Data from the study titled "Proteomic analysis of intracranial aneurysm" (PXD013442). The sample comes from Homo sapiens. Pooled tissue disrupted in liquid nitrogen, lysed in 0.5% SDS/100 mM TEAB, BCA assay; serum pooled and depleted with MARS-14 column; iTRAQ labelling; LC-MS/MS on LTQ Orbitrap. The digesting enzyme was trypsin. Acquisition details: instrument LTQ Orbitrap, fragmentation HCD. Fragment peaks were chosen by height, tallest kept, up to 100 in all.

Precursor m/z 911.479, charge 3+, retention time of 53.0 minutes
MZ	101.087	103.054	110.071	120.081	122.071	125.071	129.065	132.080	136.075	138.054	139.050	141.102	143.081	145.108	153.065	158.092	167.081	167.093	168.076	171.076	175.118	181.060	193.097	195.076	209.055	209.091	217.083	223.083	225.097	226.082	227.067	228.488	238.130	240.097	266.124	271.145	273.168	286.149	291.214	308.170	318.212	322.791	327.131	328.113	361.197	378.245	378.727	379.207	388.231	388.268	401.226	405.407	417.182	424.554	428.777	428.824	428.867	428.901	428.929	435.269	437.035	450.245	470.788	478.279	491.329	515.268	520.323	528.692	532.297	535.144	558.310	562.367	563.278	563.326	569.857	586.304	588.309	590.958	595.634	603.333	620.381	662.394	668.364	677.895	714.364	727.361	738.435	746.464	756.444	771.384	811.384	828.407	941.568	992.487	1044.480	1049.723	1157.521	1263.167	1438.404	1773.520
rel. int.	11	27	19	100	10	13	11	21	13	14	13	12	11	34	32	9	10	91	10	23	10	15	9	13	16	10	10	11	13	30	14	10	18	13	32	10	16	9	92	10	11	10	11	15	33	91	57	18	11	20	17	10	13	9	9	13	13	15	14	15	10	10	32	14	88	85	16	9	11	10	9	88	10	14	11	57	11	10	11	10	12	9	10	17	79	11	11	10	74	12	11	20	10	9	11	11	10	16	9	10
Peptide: [+144.1021]-QQNAQGGFSSTQDTVVALH[+57.0215]ALSK[+144.1021], fairly high
Modifications: an iTRAQ 4-plex tag on the N-terminus, carbamidomethylation on H19 and an iTRAQ 4-plex tag on K23; Monoisotopic mass: 2731.4133 Da; Species: Homo sapiens; Neutral mass: 2731.415 Da; Order taken from the database: F8-Q12
Ions assigned:
ion	m/z
immonium F	120.081
y1+	291.214
y2+	378.245
y4+	562.367
y3+	491.329
b3+	515.268
b5+	714.364
y5+	756.444
y5++	378.727
b4+	586.304
tag ion	145.108
int. H[+57.0215]A	266.124
y7++	470.788
b7+	828.407
immonium H	110.071
int. H[+57.0215]A-CO	238.130
int. ALH[+57.0215]	379.207
b2+	401.226
y11++	677.895
y8++	520.323
b1+	273.168
y6++	435.269
int. VALH[+57.0215]	478.279
y10++	620.381
b6+	771.384
y9++	569.857
b7-NH3+	811.384
y5-H2O+	738.435
int. LH[+57.0215]	308.170
int. DT	217.083
int. ALH[+57.0215]A	450.245
a4+	558.310